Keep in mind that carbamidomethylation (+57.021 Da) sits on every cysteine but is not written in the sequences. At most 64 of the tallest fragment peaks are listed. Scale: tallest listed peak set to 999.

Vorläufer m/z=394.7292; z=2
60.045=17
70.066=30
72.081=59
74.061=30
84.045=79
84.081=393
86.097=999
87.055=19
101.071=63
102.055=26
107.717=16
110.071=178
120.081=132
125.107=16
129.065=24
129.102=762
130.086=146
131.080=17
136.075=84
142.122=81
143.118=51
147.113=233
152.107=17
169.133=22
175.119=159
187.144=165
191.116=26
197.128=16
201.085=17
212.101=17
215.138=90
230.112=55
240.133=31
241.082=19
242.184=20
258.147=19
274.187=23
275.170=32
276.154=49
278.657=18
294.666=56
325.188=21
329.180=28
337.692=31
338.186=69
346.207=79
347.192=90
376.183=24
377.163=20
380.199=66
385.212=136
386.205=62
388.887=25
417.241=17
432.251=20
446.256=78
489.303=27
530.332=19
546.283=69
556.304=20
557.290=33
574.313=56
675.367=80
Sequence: LTQVAEK
Reliability: very high
Elemental formula: C34H61N9O12
Monoisotopic mass: 787.4440 Da
Explained intensity: 69%
Taxon: Nasonia vitripennis
Precursor neutral mass: 787.444 Da
Ion assignments:
* 72.081 = V immonium
* 74.061 = T immonium
* 84.045 = E-H2O immonium
* 84.081 = K-NH3 immonium
* 86.097 = L/I immonium
* 101.071 = Q immonium
* 102.055 = E immonium
* 129.102 = y1-H2O
* 130.086 = y1-NH3
* 147.113 = y1
* 187.144 = a2
* 197.128 = b2-H2O
* 201.085 = internal AE
* 212.101 = internal TQ-H2O
* 215.138 = b2
* 230.112 = internal TQ
* 258.147 = y2-H2O
* 276.154 = y2
* 278.657 = y5-H2O^2+
* 325.188 = b3-H2O
* 329.180 = y3-H2O
* 338.186 = y6^2+
* 347.192 = y3
* 446.256 = y4
* 556.304 = y5-H2O
* 557.290 = y5-NH3
* 574.313 = y5
* 675.367 = y6

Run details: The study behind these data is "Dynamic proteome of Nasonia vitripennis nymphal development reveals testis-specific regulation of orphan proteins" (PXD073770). The material is from Nasonia vitripennis. Protein cleavage by trypsin. MS/MS acquired on Q Exactive HF.